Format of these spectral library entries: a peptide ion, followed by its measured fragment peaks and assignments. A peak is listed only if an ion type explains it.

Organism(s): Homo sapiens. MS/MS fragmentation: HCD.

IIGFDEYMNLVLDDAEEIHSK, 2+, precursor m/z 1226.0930
x=371.203, rel=999, ion=y3
x=1156.549, rel=711, ion=y10
x=1255.616, rel=611, ion=y11
x=199.180, rel=599, ion=a2
x=227.175, rel=488, ion=b2
x=1043.466, rel=471, ion=y9
x=1482.745, rel=311, ion=y13
x=320.123, rel=299, ion=internal GFD
x=484.289, rel=293, ion=y4
x=284.197, rel=286, ion=b3
x=449.166, rel=282, ion=internal GFDE
x=613.330, rel=254, ion=y5
x=928.435, rel=249, ion=y8
x=225.098, rel=238, ion=internal HS
x=408.140, rel=236, ion=internal DEY
x=433.208, rel=235, ion=internal IGFD
x=245.077, rel=227, ion=internal DE
x=234.144, rel=226, ion=y2
x=353.192, rel=223, ion=y3-H2O
x=1613.786, rel=212, ion=y14
x=813.407, rel=189, ion=y7
x=1138.537, rel=183, ion=y10-H2O
x=120.080, rel=179, ion=Imm-F
x=1368.708, rel=164, ion=y12
x=1776.843, rel=153, ion=y15
x=409.154, rel=144, ion=internal YMN
x=466.275, rel=141, ion=y4-H2O
x=1196.562, rel=136, ion=b10
x=359.175, rel=130, ion=internal MNL
x=392.145, rel=110, ion=internal FDE
x=327.203, rel=108, ion=internal NLV
x=129.102, rel=107, ion=y1-H2O
x=251.150, rel=82, ion=internal IH
x=443.214, rel=81, ion=internal VLDD
x=136.076, rel=79, ion=Imm-Y
Estimated probability: 99%